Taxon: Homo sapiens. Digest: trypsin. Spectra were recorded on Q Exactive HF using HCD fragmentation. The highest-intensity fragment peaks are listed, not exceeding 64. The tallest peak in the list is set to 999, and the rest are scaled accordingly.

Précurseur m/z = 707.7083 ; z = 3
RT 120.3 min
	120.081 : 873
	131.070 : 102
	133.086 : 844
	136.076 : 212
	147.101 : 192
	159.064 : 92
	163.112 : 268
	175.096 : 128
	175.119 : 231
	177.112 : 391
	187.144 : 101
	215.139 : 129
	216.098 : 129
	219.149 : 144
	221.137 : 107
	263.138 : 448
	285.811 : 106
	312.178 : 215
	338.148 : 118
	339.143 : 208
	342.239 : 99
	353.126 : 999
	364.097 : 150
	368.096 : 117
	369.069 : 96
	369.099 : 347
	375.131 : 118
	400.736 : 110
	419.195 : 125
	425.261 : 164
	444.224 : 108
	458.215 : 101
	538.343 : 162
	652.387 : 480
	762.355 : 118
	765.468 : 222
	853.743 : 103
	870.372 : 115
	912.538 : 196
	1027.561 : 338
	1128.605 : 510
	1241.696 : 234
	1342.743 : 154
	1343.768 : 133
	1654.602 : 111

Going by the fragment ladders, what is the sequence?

Neutral mass 2120.103 Da (precursor m/z 707.7083, 3+).

From the C-terminus, the y series, with water plus one proton (19.018) as its origin:
y1 175.119: +156.101 = R
y2 312.178: +137.059 = H
y3 425.261: +113.083 = L/I
y4 538.343: +113.082 = L/I
y5 652.387: +114.044 = N
y6 765.468: +113.081 = L/I
y7 912.538: +147.070 = F
y8 1027.561: +115.023 = D
y9 1128.605: +101.044 = T
y10 1241.696: +113.091 = L/I
y11 1342.743: +101.047 = T
How far from the last y ion to MH+? 778.37 = an unassigned stretch

That gives {778.37}TLTDFLNLLHR; these steps do not settle the rest. I and L are not distinguished.

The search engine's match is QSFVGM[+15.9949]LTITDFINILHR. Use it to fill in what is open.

778.37 = QSFVGM[+15.9949]L (calculated 778.368)
The peptide's calculated mass is 2120.109 Da.

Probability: 0.99
Assigned peaks:
m/z 120.081: immonium F
m/z 175.119: y1
m/z 216.098: b2
m/z 312.178: y2
m/z 419.195: int(GM[+15.9949]LT)
m/z 425.261: y3
m/z 444.224: b4-H2O
m/z 538.343: y4
m/z 652.387: y5
m/z 762.355: b7-NH3
m/z 765.468: y6
m/z 912.538: y7
m/z 1027.561: y8
m/z 1128.605: y9
m/z 1241.696: y10
m/z 1342.743: y11